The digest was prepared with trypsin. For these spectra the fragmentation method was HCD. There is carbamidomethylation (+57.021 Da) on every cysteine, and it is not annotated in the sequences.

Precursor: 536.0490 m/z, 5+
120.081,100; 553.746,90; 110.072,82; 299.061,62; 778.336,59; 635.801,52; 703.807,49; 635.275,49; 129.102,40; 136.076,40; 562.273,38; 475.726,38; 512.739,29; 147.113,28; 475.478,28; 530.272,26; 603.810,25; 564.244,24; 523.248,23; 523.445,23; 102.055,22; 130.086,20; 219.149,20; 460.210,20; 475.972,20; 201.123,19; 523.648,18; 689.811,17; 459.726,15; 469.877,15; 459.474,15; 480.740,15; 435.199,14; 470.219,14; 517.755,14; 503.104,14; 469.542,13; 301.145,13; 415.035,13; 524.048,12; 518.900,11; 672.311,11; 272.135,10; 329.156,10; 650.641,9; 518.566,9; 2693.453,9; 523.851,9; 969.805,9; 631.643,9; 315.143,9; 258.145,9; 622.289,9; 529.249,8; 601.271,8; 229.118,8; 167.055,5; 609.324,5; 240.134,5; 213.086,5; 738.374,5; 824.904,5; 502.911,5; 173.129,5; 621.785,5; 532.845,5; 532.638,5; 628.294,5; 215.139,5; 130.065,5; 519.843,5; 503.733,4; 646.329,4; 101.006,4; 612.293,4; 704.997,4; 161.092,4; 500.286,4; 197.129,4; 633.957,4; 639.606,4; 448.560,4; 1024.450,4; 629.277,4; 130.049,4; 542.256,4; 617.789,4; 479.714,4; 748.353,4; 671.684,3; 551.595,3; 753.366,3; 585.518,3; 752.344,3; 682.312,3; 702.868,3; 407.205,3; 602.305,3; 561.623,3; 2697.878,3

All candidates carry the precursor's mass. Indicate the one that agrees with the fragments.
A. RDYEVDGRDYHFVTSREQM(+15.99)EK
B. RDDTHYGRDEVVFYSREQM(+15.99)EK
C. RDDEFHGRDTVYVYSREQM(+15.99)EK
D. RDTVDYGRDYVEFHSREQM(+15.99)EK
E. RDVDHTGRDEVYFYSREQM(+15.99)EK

A, namely RDYEVDGRDYHFVTSREQM(+15.99)EK.

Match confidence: 0.99
Assigned peaks: 102.055 [imm E] | 110.072 [imm H] | 120.081 [imm F] | 129.102 [y1-H2O] | 130.086 [y1-NH3] | 136.076 [imm Y] | 147.113 [y1] | 173.129 [internal-VT-CO] | 201.123 [internal-VT] | 229.118 [internal-EV] | 258.145 [y2-H2O] | 272.135 [b2] | 329.156 [internal-DGR] | 407.205 [a3] | 435.199 [b3] | 469.542 [b11^3] | 469.877 [b11^3+i] | 480.740 [y8-CH4SO^2] | 503.733 [y8-H2O^2] | 512.739 [y8^2] | 518.566 [b12^3] | 518.900 [b12^3+i] | 523.248 [precursor-CH4SO^5] | 523.445 [precursor-CH4SO^5+i] | 523.648 [precursor-CH4SO^5+2i] | 523.851 [precursor-CH4SO^5+3i] | 530.272 [y9-CH4SO^2] | 532.638 [precursor-NH3^5] | 553.746 [b9^2] | 562.273 [y9^2] | 564.244 [b4] | 603.810 [y10-CH4SO^2] | 635.275 [b10^2] | 635.801 [y10^2] | 703.807 [b11^2] | 704.997 [y17^3] | 778.336 [b6]